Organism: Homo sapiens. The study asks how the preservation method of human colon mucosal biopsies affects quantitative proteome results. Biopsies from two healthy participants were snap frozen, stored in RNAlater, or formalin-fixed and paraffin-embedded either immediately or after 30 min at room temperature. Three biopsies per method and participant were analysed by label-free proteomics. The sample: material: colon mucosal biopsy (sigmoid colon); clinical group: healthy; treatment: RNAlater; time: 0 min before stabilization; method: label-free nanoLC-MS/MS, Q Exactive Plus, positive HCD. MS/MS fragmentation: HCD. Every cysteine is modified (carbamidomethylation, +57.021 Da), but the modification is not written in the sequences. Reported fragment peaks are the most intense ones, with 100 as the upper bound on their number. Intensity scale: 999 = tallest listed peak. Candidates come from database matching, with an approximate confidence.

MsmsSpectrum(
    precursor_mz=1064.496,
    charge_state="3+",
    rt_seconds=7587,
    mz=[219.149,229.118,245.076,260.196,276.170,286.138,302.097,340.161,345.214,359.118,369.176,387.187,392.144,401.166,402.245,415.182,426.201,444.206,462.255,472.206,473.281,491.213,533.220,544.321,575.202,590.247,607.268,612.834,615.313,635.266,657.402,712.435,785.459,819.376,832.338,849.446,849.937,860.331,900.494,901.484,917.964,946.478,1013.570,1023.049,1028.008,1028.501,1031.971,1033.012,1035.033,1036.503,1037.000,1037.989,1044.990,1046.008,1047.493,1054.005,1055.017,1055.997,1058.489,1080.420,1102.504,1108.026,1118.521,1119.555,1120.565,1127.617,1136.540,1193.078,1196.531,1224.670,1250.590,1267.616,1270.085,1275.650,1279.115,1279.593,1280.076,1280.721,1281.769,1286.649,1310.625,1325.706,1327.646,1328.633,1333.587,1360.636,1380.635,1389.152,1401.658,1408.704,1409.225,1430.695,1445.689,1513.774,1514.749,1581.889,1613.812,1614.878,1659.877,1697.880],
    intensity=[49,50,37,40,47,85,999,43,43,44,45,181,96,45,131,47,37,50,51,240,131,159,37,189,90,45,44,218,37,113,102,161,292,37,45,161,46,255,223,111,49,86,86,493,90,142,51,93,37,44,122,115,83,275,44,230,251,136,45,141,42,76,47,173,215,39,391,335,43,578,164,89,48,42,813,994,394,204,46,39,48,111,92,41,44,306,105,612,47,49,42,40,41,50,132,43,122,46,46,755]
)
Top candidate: ADDLGYGDLGCYGHPSSTTPNLDQLAAGGLR - firm, 99%
Formula: C135H207N39O49S | Share of listed intensity explained: 55% | Protein match: Arylsulfatase A (ARSA, P15289) | Protein positions: 28-58 | Protein's organism: Homo sapiens | Precursor neutral mass: 3190.466 Da | Order taken from the database: A1-D3, P15-S16, S17-T18, G28-R31
Peak assignments: 402.245 y4, 473.281 y5 +A, 544.321 y6 +A, 657.402 y7 +L, 785.459 y8 +Q, 900.494 y9 +D, 1013.570 y10 +L, 1127.617 y11 +N, 1224.670 y12 +P, 612.834 y12²⁺, 1325.706 y13 +T, 1513.774 y15 +ST, 1697.880 y17 +PS, 849.446 y17²⁺, 917.964 y18²⁺ +H, 946.478 y19²⁺ +G, 1028.008 y20²⁺ +Y, 1108.026 y21²⁺ +C, 1136.540 y22²⁺ +G, 1193.078 y23²⁺ +L, 1250.590 y24²⁺ +D, 1279.115 y25²⁺ +G, 1360.636 y26²⁺ +Y, 1389.152 y27²⁺ +G, 1445.689 y28²⁺ +L, 302.097 b3 +ADD, 415.182 b4 +L, 472.206 b5 +G, 635.266 b6 +Y, 1270.085 y25-H2O²⁺, 1380.635 y27-NH3²⁺, 387.187 a4, 444.206 a5, 607.268 a6, 1058.489 prec-H2O³⁺, 229.118 internal DL, 286.138 internal DLG, 401.166 internal DDLG, 1028.501 y20²⁺ M+1
Likely co-fragmented peptide: TPM(ox)GIVLDALEQQEEGINR, 2+, precursor 1065.03. Ions: 615.313 b6, 1102.504 y9, 1401.658 y12, 1514.749 y13, 1613.812 y14